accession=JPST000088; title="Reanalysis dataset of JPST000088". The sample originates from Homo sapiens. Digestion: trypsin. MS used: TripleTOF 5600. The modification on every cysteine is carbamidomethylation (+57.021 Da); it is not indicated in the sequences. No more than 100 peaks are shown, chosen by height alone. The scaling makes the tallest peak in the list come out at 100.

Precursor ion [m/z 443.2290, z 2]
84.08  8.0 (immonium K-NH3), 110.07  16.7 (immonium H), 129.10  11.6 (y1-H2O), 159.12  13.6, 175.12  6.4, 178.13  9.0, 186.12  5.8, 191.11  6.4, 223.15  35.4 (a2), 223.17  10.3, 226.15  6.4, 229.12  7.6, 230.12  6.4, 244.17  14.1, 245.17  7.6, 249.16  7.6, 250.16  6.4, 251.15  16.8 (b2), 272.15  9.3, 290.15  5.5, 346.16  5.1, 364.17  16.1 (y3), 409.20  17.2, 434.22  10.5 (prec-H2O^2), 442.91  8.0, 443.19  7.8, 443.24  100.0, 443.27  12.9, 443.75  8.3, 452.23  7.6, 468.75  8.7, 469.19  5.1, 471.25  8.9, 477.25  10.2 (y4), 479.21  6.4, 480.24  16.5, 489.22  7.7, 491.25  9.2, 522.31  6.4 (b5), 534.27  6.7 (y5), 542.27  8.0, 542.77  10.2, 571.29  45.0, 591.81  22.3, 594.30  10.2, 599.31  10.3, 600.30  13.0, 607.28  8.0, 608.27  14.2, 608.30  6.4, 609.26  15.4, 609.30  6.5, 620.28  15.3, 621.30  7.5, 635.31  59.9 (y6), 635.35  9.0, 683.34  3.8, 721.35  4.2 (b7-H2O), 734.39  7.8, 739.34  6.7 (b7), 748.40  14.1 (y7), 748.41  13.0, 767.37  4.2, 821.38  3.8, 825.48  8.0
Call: HITGLCGK (confidence 0.99)
Intensity explained: 27%; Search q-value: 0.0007; Protein: Small ribosomal subunit protein bS18m (MRPS18C, Q9Y3D5); Protein's organism: Homo sapiens; Observed mass: 884.443 Da